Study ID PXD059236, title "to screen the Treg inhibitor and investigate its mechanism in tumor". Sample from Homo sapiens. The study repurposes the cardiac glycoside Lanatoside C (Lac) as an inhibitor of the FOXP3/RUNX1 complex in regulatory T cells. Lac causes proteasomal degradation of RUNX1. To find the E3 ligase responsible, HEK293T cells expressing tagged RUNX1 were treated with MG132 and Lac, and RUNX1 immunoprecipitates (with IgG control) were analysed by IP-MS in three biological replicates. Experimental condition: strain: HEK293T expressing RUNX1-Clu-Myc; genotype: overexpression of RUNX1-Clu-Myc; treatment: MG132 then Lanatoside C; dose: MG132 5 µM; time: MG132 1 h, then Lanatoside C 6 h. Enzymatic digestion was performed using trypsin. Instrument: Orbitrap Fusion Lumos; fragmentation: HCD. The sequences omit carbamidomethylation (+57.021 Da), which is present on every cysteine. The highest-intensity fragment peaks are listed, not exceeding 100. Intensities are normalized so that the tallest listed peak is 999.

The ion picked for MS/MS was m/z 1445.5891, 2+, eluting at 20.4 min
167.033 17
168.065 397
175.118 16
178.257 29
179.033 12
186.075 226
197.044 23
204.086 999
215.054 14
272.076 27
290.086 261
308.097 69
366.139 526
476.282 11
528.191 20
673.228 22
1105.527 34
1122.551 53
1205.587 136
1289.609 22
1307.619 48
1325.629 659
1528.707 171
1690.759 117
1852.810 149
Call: EQQFN[Glycan:HexNAc4Hex4NeuGc1]STIR
Certainty: 90%
Runners-up: none found
Modified residues: an N-glycan of composition HexNAc4Hex4NeuGc1 on N5; Chemical formula: C114H184N20O66; Calculated monoisotopic mass: 2889.1657 Da; Precursor mass error: -0.7 ppm; Intensity explained: 91%; Cleavages seen: 2 of 8; Order not fixed by the main ion series: E1-N5, S6-I8
Peak labels:
ion	m/z
HexNAc-2H2O	168.065
y1	175.118
HexNAc-H2O	186.075
HexNAc	204.086
NeuGc-H2O	290.086
NeuGc	308.097
HexHexNAc	366.139
y4	476.282
Hex2HexNAc	528.191
Y0	1122.551
Y1	1325.629
Y2	1528.707
Y3	1690.759
Y4	1852.810